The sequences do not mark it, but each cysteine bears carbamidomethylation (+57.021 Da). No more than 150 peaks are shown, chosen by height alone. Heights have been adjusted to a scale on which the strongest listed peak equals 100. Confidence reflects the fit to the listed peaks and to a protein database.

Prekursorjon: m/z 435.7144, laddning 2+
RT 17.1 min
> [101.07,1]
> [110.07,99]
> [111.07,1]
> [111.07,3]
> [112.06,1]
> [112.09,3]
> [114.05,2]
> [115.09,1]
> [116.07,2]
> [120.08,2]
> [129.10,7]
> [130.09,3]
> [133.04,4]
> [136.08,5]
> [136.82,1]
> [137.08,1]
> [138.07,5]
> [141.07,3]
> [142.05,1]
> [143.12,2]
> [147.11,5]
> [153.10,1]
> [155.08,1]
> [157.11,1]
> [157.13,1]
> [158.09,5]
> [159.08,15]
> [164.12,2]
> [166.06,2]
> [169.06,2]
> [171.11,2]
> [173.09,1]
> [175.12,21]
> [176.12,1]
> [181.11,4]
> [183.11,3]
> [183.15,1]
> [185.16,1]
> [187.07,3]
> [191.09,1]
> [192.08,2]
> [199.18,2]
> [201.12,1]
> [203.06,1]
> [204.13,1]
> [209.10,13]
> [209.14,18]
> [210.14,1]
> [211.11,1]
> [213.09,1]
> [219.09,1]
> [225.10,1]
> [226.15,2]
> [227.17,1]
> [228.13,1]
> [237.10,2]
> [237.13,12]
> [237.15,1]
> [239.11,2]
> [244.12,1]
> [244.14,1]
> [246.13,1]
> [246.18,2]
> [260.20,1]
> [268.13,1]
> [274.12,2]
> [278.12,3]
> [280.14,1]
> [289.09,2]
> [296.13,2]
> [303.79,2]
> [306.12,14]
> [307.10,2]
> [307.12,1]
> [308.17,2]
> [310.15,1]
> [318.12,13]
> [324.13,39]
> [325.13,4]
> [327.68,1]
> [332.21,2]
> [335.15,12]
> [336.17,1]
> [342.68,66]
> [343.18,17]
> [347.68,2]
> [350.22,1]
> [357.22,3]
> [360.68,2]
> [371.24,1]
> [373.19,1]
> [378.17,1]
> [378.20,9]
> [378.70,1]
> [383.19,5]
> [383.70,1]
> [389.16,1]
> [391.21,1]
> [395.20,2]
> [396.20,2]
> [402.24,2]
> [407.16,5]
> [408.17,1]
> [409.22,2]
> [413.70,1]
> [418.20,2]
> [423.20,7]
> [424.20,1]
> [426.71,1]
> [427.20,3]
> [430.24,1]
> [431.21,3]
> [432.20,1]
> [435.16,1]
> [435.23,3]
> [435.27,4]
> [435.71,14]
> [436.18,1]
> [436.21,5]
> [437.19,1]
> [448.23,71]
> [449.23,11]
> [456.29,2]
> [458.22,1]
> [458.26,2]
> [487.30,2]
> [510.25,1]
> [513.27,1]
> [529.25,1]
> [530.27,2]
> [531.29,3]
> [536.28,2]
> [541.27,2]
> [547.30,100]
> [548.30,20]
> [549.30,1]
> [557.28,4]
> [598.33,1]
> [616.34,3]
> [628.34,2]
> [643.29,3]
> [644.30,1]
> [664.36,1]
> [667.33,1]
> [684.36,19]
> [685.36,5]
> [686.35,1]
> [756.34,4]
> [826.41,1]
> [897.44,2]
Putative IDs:
1) DAHVICR, 99%
Modifications: only the fixed ones
Intensity explained: 78%
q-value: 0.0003
Measured neutral mass: 869.414 Da
Order not fixed by the main ion series: none
Explained peaks: 547.30 (y4), 110.07 (imm(H)), 448.23 (y3), 342.68 (y5^2), 324.13 (b3), 175.12 (y1), 548.30 (y4 isotope), 684.36 (y5), 209.14 (internal-HV-28), 343.18 (y5^2 isotope), 159.08 (a2), 306.12 (b3-18), 435.71 (prec^2), 209.10 (internal-AH), 318.12 (y2-17), 237.13 (internal-HV), 335.15 (y2), 449.23 (y3 isotope), 378.20 (y6^2), 423.20 (b4), 158.09 (y1-17), 685.36 (y5 isotope), 436.21 (prec^2 isotope), 325.13 (b3 isotope), 181.11 (internal-AH-28), 133.04 (imm(C(cam))), 112.09 (imm(R-17)), 111.07 (imm(H) isotope), 431.21 (y3-17), 427.20 (prec-17^2), 187.07 (b2), 308.17 (internal-AHV), 536.28 (b5), 530.27 (y4-17), 395.20 (a4), 274.12 (internal-IC), 296.13 (a3), 169.06 (b2-18), 307.12 (b3-18 isotope), 667.33 (y5-17), 549.30 (y4 2nd isotope), 373.19 (internal-VIC), 350.22 (internal-HVI), 157.11 (y1-18), 378.70 (y6^2 isotope), 424.20 (b4 isotope), 426.71 (prec-18^2), 210.14 (internal-HV-28 isotope), 246.13 (internal-IC-28), 510.25 (internal-HVIC), 176.12 (y1 isotope)

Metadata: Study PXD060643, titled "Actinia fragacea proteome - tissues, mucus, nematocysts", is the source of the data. The sample analysed here came from Actinia fragacea. Cleavage enzyme: trypsin. The fragmentation method was HCD, and the measurements were made on Q Exactive HF.